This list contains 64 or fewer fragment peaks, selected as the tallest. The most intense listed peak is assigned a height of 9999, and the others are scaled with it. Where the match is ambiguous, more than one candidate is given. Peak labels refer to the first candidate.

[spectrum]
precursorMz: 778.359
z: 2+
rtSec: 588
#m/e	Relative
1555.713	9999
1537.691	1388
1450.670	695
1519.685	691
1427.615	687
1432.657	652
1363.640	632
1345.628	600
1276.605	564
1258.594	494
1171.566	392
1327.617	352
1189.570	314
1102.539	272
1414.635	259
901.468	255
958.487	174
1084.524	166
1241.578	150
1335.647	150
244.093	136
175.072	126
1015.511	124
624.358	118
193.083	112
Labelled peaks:
m/z 175.072: y2-18
m/z 193.083: y2
m/z 624.358: b5
m/z 901.468: b8
m/z 958.487: b9
m/z 1015.511: b10
m/z 1084.524: b11-18
m/z 1102.539: b11
m/z 1171.566: b12-18
m/z 1189.570: b12
m/z 1258.594: b13-18
m/z 1276.605: b13
m/z 1335.647: a14
m/z 1345.628: b14-18
m/z 1363.640: b14
m/z 1427.615: y15
m/z 1432.657: b15-18
m/z 1450.670: b15
m/z 1555.713: p
Match: KPRNQGGYGGSSSSSS
Estimated confidence: confident, 99%
Could also be: none in contention
Modified residues: none | Elemental formula: C61H98N22O26 | Backbone bonds with an ion: 10 of 15 | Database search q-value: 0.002 | Measured neutral mass: 1554.703 Da | Order taken from the database: P2-Q5, G6-Y8

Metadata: The sample derives from Homo sapiens. Survey of the MHC class I immunopeptidome of primary high-grade serous ovarian cancer tumors to find tumor-specific antigens, including those from non-exonic and aberrantly expressed sequences. Each tumor was analysed separately, with some tumors injected twice; there are no treatment or control groups. Experimental condition: material: ovarian tumor tissue; clinical group: high-grade serous ovarian carcinoma; extract: MHC class I immunoprecipitated peptides (W6/32). These peptides were analyzed without prior protease digestion. Acquisition was done on Q Exactive HF.